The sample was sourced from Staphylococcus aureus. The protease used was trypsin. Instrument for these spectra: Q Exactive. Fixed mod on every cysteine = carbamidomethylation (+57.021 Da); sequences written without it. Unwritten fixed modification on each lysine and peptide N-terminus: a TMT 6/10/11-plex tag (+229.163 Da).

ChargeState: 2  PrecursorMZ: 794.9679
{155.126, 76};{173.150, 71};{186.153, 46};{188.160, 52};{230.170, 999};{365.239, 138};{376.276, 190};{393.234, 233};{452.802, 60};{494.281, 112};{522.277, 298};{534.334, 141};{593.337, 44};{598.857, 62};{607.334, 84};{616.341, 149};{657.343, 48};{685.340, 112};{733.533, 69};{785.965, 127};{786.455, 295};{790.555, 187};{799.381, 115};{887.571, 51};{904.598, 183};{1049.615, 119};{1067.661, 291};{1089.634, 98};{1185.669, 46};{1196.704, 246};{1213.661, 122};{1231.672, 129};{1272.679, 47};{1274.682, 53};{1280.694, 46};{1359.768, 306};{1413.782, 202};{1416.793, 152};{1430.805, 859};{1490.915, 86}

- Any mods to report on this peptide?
  None.

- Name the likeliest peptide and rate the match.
  YEYNGKK (prob. 0.99)

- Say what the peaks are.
  230.170 whole tag, 522.277 b2, 786.455 precursor-17(2+), 1067.661 y5, 1196.704 y6, 393.234 b1, 376.276 y1, 790.555 y3, 904.598 y4, 534.334 y5(2+), 365.239 a1, 785.965 precursor-18(2+), 1213.661 b6, 799.381 b4, 685.340 b3, 494.281 a2, 607.334 b6(2+), 733.533 y2, 598.857 y6(2+), 452.802 y4(2+), 887.571 y4-17, 657.343 a3, 1185.669 a6

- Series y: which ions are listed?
  y1, y2, y3, y4, y5 and y6.

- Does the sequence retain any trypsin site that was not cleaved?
  1, located after K6.

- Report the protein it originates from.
  Zinc ABC transporter substrate-binding protein (CNH36_13450, A0AAU8X114), residues 428 to 434; number of other genes with the same peptide: 4.

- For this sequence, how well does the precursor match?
  Error in ppm: -1.1 (calculated m/z 794.9687).